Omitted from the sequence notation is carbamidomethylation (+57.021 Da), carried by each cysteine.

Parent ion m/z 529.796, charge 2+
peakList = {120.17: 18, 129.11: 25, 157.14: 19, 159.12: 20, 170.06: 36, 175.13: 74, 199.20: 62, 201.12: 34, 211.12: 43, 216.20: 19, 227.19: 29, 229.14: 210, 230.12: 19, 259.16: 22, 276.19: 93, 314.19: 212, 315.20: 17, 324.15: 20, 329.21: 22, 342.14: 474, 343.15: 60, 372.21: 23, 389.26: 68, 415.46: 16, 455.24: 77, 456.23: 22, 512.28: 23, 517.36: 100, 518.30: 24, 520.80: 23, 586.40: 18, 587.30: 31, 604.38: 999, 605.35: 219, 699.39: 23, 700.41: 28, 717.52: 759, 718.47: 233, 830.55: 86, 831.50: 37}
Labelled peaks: y1-H2O = 157.14 | y1 = 175.13 | a2 = 201.12 | b2-H2O = 211.12 | b2 = 229.14 | y2 = 276.19 | a3 = 314.19 | b3-H2O = 324.15 | b3 = 342.14 | y3-NH3 = 372.21 | y3 = 389.26 | b4 = 455.24 | b4 13C = 456.23 | y4 = 517.36 | y4 13C = 518.30 | precursor-H2O++ = 520.80 | y5-H2O = 586.40 | y5-NH3 = 587.30 | y5 = 604.38 | y5 13C = 605.35 | y6-H2O = 699.39 | y6-NH3 = 700.41 | y6 = 717.52 | y6 13C = 718.47 | y7 = 830.55 | y7 13C = 831.50
Candidate peptides:
1. [+27.9949]-EALISQLTR (prob. 0.85)
Molecular formula: C45H79N13O16
Matched intensity: 91%
Cleavages seen: 7 of 8
Residues whose order the peaks leave open: E1-A2

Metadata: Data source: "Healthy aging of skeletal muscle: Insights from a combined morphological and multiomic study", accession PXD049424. The biological source of the sample is Homo sapiens. Sample conditions: material: skeletal muscle biopsy; clinical group: healthy (no neuromuscular disorder); extract: whole tissue protein lysate, tryptic digest. Proteins were proteolysed with trypsin. The instrument was Orbitrap Fusion Lumos, and the fragmentation method was HCD. The fragment scans are low resolution (about ±0.5 m/z).